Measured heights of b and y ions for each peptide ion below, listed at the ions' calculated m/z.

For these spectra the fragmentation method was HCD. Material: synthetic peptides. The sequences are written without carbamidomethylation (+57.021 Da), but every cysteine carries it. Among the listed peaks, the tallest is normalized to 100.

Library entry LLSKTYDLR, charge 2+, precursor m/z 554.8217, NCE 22
Masse 995.552 Int. 1 = y(8)
Masse 934.524 Int. 1 = b(8)
Masse 882.468 Int. 19 = y(7)
Masse 821.440 Int. 62 = b(7)
Masse 795.436 Int. 3 = y(6)
Masse 706.413 Int. 1 = b(6)
Masse 667.341 Int. 13 = y(5)
Masse 566.293 Int. 5 = y(4)
Masse 543.350 Int. 3 = b(5)
Masse 498.280 Int. 9 = y(8)++
Masse 442.302 Int. 3 = b(4)
Masse 441.738 Int. 32 = y(7)++
Masse 403.230 Int. 1 = y(3)
Masse 398.222 Int. 2 = y(6)++
Masse 314.207 Int. 3 = b(3)
Masse 288.203 Int. 100 = y(2)
Masse 227.175 Int. 10 = b(2)
Masse 175.119 Int. 2 = y(1)

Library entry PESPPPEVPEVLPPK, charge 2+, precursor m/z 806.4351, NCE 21
Masse 1385.767 Int. 4 = y(13)
Masse 1298.735 Int. 7 = y(12)
Masse 1271.652 Int. 7 = b(12)
Masse 1201.683 Int. 11 = y(11)
Masse 1158.568 Int. 1 = b(11)
Masse 1104.630 Int. 5 = y(10)
Masse 878.535 Int. 2 = y(8)
Masse 833.404 Int. 4 = b(8)
Masse 779.466 Int. 5 = y(7)
Masse 757.909 Int. 1 = y(14)++
Masse 734.336 Int. 1 = b(7)
Masse 693.387 Int. 33 = y(13)++
Masse 649.871 Int. 100 = y(12)++
Masse 601.345 Int. 7 = y(11)++
Masse 553.371 Int. 1 = y(5)
Masse 552.819 Int. 1 = y(10)++
Masse 508.240 Int. 2 = b(5)
Masse 454.302 Int. 1 = y(4)
Masse 411.187 Int. 2 = b(4)
Masse 341.218 Int. 13 = y(3)
Masse 314.135 Int. 10 = b(3)
Masse 227.103 Int. 6 = b(2)

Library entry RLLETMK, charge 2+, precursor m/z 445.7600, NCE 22
Masse 744.407 Int. 100 = b(6)
Masse 613.367 Int. 49 = b(5)
Masse 512.319 Int. 29 = b(4)
Masse 379.201 Int. 31 = y(3)
Masse 278.153 Int. 16 = y(2)
Masse 147.113 Int. 55 = y(1)

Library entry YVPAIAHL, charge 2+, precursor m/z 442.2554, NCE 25
Masse 720.440 Int. 1 = y(7)
Masse 621.372 Int. 39 = y(6)
Masse 524.319 Int. 5 = y(5)
Masse 453.282 Int. 4 = y(4)
Masse 431.229 Int. 1 = b(4)
Masse 360.724 Int. 1 = y(7)++
Masse 360.192 Int. 1 = b(3)
Masse 340.198 Int. 4 = y(3)
Masse 311.190 Int. 100 = y(6)++
Masse 269.161 Int. 7 = y(2)
Masse 263.139 Int. 13 = b(2)
Masse 132.102 Int. 1 = y(1)

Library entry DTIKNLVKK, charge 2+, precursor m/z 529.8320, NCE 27
Masse 912.551 Int. 51 = b(8)
Masse 842.582 Int. 35 = y(7)
Masse 784.456 Int. 86 = b(7)
Masse 729.498 Int. 79 = y(6)
Masse 685.388 Int. 41 = b(6)
Masse 601.403 Int. 57 = y(5)
Masse 572.304 Int. 13 = b(5)
Masse 487.360 Int. 8 = y(4)
Masse 472.319 Int. 90 = y(8)++
Masse 458.261 Int. 7 = b(4)
Masse 456.779 Int. 3 = b(8)++
Masse 421.795 Int. 47 = y(7)++
Masse 374.276 Int. 12 = y(3)
Masse 365.253 Int. 10 = y(6)++
Masse 330.166 Int. 8 = b(3)
Masse 275.208 Int. 68 = y(2)
Masse 217.082 Int. 28 = b(2)
Masse 147.113 Int. 100 = y(1)

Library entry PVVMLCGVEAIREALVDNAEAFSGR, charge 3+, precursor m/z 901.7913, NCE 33
Masse 1303.657 Int. 15 = y(24)++
Masse 1254.123 Int. 47 = y(23)++
Masse 1204.589 Int. 39 = y(22)++
Masse 1139.068 Int. 50 = y(21)++
Masse 1082.526 Int. 52 = y(20)++
Masse 1065.496 Int. 17 = y(10)
Masse 1002.511 Int. 35 = y(19)++
Masse 966.428 Int. 15 = y(9)
Masse 924.466 Int. 13 = y(17)++
Masse 859.945 Int. 22 = y(16)++
Masse 856.442 Int. 13 = b(8)
Masse 851.401 Int. 40 = y(8)
Masse 537.278 Int. 17 = y(5)
Masse 427.237 Int. 17 = b(4)
Masse 296.197 Int. 65 = b(3)
Masse 197.128 Int. 100 = b(2)
Masse 175.119 Int. 29 = y(1)